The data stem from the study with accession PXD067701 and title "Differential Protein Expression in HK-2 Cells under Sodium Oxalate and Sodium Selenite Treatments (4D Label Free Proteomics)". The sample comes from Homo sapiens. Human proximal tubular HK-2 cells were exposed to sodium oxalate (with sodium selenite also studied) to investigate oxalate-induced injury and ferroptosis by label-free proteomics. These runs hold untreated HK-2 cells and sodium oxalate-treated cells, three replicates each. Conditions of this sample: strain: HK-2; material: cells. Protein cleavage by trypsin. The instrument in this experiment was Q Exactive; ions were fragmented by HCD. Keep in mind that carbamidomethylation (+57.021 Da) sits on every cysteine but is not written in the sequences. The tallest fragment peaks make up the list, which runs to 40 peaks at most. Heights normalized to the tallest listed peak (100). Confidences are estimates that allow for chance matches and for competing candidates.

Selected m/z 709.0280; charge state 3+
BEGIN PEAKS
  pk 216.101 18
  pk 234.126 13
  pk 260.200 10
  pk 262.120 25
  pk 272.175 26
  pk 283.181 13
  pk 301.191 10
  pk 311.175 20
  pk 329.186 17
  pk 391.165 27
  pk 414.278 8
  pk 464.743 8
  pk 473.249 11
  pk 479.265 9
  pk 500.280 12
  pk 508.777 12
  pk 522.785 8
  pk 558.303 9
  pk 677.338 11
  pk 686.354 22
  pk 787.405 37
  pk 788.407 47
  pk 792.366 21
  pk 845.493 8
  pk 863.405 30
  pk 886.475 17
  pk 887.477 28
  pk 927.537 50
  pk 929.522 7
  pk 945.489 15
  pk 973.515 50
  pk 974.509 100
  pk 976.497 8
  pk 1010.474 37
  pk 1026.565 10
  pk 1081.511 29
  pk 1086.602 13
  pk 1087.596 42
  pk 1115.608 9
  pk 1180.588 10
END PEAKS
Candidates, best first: {"DKHPPELQVAFADCAADIK": "fairly high"}
Mods: only the fixed ones; Formula: C93H145N25O30S; Intensity explained: 30%; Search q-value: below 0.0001; Observed mass: 2124.062 Da; Residues the ladder does not order: D1-Q8, C14-D17, I18-K19
Explained peaks: 1087.60 [a10], 1010.47 [y9], 863.41 [y8], 1081.51 [y10], 792.37 [y7], 945.49 [b8], 500.28 [y5-NH3], 677.34 [y6], 473.25 [b8²⁺], 260.20 [y2], 1180.59 [y11], 558.30 [b10²⁺], 1115.61 [b10], 522.79 [b9²⁺]
Probably co-isolated: GGTLLSVTGEVEPR (2+), giving 216.10 [b3], 272.18 [y2], 329.19 [b4], 686.35 [y6], 787.41 [y7], 886.48 [y8]